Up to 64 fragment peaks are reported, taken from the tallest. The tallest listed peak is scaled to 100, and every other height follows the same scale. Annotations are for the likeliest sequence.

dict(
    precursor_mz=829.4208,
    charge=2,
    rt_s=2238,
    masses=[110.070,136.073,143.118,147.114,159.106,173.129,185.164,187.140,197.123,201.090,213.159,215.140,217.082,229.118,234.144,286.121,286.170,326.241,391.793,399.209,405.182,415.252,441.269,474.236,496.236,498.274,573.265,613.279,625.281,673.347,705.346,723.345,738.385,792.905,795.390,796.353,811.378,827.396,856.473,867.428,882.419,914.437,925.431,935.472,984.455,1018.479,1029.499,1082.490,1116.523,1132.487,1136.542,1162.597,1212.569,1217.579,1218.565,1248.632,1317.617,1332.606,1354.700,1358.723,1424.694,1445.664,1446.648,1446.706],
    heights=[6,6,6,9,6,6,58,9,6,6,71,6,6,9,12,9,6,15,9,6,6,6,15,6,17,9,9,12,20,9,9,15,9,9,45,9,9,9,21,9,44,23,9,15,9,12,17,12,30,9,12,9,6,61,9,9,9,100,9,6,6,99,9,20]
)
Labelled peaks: 147.11 y1 +K, 234.14 y2 +S, 496.24 y4 +FD, 625.28 y5 +E, 795.39 y7 +GL, 882.42 y8 +S, 1029.50 y9 +F, 1116.52 y10 +S, 1217.58 y11 +T, 1332.61 y12 +D, 1445.66 y13 +I, 723.35 y13^2+, 213.16 b2 +VI, 326.24 b3 +I, 441.27 b4 +D, 1162.60 b11, 1424.69 b13 +FD, 185.16 a2, 217.08 internal DT, 229.12 internal ID
Peptide call: VIIDTSFSGLEFDSK, 99%
Mass error: +1.4 ppm | Share of listed intensity explained: 62% | Backbone bonds with an ion: 11 of 14 | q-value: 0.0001 | Neutral mass: 1656.827 Da | Stretches of unproven order: V1-I2, G9-L10, F12-D13

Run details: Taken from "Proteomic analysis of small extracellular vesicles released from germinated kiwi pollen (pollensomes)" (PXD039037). The sample was prepared from Actinidia chinensis. Recorded for this sample: material: extracellular vesicles from pollen; treatment: germinated pollen; medium: germination medium (10% sucrose, boric acid, calcium nitrate). Protease used: trypsin. These spectra were measured on TripleTOF 6600.